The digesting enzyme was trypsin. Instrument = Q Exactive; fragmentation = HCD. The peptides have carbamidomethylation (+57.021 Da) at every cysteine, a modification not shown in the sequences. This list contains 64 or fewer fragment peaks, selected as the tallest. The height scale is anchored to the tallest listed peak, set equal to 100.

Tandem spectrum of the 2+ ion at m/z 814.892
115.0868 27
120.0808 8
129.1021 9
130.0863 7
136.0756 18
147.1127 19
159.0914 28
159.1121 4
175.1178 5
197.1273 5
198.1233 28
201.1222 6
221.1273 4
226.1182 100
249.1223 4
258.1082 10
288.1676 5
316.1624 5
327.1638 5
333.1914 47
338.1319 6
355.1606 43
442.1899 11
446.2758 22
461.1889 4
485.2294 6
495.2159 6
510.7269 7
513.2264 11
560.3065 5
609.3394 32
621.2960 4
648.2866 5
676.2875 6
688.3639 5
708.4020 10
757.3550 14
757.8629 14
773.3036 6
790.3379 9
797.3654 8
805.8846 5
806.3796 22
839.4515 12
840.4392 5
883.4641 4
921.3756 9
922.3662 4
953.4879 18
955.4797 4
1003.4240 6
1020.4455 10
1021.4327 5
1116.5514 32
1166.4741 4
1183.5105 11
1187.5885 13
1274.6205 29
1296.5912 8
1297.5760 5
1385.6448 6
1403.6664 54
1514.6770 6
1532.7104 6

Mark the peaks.
226.1182  b_2
1403.6664  y_11
333.1914  y_2
355.1606  b_3
609.3394  y_4
1116.5514  y_8
1274.6205  y_10
159.0914  immonium W
198.1233  a_2
446.2758  y_3
806.3796  precursor-NH3^2
147.1127  y_1
136.0756  immonium Y
953.4879  y_7
757.8629  y_12-H2O^2 isotope
757.3550  y_12-H2O^2
1187.5885  y_9
839.4515  y_6
442.1899  b_4
1183.5105  b_10
513.2264  b_5
258.1082  internal QE
1020.4455  b_9
708.4020  y_5
790.3379  b_7
129.1021  y_1-H2O
921.3756  b_8
1296.5912  b_11
130.0863  y_1-NH3
338.1319  b_3-NH3
676.2875  b_6
773.3036  b_7-NH3
1385.6448  y_11-H2O
1003.4240  b_9-NH3
495.2159  b_5-H2O
327.1638  a_3
316.1624  y_2-NH3
805.8846  precursor-H2O^2
1166.4741  b_10-NH3

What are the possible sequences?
{"PQESAYNMVYLWK": "confident"}

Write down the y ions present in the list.
y1, y2, y3, y4, y5, y6, y7, y8, y9, y10 and y11.

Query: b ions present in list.
b2, b3, b4, b5, b6, b7, b8, b9, b10 and b11.